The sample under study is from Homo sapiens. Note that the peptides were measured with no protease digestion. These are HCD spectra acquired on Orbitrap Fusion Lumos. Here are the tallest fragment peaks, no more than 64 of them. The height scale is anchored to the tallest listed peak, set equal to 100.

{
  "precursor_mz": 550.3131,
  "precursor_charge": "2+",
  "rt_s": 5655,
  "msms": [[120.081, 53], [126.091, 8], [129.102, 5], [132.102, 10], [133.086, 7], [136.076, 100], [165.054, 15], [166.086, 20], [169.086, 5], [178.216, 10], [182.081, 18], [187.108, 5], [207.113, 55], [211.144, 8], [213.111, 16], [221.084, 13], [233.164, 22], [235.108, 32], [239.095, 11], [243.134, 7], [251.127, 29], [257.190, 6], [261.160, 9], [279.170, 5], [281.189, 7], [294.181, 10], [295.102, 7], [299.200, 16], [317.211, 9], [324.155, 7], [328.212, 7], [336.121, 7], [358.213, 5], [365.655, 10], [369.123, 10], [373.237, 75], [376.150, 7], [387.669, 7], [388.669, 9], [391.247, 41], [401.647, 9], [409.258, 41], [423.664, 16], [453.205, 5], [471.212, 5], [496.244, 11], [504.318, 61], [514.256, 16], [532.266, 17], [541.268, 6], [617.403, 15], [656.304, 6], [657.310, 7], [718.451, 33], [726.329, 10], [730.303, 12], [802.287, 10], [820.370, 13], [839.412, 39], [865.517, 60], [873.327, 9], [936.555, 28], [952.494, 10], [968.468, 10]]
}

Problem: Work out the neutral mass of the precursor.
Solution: 1098.612 Da. Working: subtract the proton mass 1.00728 from the m/z, then multiply by 2.

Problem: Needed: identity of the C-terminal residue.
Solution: It is lysine (K).

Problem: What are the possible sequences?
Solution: {"YAFTLPLFK": "99%"}

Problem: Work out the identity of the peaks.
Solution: imm(F) = 120.081 | y1-H2O = 129.102 | imm(Y) = 136.076 | a2 = 207.113 | b2 = 235.108 | y2 = 294.181 | int. PLF = 358.213 | y4 = 504.318 | y5 = 617.403 | y6 = 718.451 | y7 = 865.517 | y8 = 936.555

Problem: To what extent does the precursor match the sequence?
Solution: The calculated m/z is 550.3130, so the error is +0.3 ppm.

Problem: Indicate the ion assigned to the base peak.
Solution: mz=136.076; ion=imm(Y); description=the immonium ion of tyrosine

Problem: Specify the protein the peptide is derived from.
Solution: GDP-Man:Man(3)GlcNAc(2)-PP-Dol alpha-1,2-mannosyltransferase (ALG11, Q2TAA5), residues 178 to 186.

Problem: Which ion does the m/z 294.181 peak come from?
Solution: m/z: 294.181 | Ion: y2 | Description: the last 2 residues (FK), charge 1+